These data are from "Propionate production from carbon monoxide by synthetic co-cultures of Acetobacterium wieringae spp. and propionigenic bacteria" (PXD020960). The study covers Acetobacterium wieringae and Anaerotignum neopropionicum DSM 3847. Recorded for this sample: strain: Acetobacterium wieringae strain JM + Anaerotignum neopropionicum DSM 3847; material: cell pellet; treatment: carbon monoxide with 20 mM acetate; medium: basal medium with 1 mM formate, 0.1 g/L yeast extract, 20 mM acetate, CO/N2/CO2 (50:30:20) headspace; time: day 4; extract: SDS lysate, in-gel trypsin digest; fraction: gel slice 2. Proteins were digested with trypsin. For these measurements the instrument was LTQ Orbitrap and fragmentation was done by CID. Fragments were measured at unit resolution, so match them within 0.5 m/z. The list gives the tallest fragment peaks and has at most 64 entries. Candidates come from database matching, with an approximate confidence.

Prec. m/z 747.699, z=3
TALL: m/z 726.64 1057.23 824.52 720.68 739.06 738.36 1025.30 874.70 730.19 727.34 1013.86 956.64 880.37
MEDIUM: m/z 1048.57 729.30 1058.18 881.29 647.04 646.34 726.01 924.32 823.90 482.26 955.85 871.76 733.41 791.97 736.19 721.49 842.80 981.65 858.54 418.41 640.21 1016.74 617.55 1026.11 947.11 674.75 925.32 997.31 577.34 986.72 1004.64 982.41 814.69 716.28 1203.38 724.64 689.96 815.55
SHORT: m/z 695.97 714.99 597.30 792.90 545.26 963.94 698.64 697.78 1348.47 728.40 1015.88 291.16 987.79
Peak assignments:
482.26,y4
597.30,y5
729.30,b13-H2O^2 or b13-NH3^2
738.36,b13^2
823.90,y15^2
874.70,y16^2
880.37,b16^2
947.11,y17-H2O^2
955.85,y17^2
1013.86,y18^2
1057.23,y19^2
Best candidate: KSDYTPSRPVTNQGIDTM(ox)SK
Probability: 90%
Modifications: oxidation on M18
Formula: C93H153N27O35S
Share of listed intensity explained: 28%
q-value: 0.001
Protein: Protein-glutamate methylesterase/protein-glutamine glutaminase (cheB, A0ABY6HH25)
Position in protein: 138-157
Protein's organism: Acetobacterium wieringae
Neutral mass: 2240.075 Da